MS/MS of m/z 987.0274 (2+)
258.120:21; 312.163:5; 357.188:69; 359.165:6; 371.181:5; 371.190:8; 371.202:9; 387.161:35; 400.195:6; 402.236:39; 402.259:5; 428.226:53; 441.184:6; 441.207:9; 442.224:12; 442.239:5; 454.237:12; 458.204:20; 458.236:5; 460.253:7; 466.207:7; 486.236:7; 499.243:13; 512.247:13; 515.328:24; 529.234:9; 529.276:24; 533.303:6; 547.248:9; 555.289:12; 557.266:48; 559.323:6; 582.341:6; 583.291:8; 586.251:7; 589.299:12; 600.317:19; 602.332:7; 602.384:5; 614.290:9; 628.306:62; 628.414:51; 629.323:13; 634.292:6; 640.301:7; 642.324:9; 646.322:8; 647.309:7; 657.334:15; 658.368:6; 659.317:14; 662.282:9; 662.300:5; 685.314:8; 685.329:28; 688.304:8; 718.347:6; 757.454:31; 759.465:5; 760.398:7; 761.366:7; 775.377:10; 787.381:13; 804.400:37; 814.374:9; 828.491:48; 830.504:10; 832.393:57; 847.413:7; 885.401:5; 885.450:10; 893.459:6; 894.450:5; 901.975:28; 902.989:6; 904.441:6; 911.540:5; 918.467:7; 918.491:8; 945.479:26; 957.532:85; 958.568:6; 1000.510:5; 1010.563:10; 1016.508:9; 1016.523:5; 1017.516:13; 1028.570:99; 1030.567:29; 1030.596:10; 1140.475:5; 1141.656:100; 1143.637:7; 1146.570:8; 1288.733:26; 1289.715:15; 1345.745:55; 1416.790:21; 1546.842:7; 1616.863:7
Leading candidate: AVWAEAGFLAEAELLNLR, probability 0.99
Molecular formula: C91H141N23O26 | Protein match: Transketolase (TKT, P29401) | Residues: 84-101 | Organism: Homo sapiens | Measured neutral mass: 1972.040 Da | Specificity: one end was not made by the enzyme
Peak assignments: 357.188 b3, 428.226 b4, 458.204 int WAEA, 486.236 int VWAE, 515.328 y4, 529.276 a5, 557.266 b5, 628.306 b6, 628.414 y5, 657.334 a7, 685.329 b7, 757.454 y6, 804.400 a8, 814.374 b8-H2O, 828.491 y7, 832.393 b8, 893.459 y16-NH3(2+), 901.975 y16(2+), 945.479 b9, 957.532 y8, 1010.563 y9-H2O, 1016.523 b10, 1028.570 y9, 1141.656 y10, 1288.733 y11, 1345.745 y12, 1416.790 y13, 1616.863 y15

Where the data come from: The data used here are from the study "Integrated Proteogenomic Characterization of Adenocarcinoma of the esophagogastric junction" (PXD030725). Biological source: Homo sapiens. Sample details: material: esophagogastric junction tissue. The enzyme used for digestion was trypsin. Instrument: autoflex.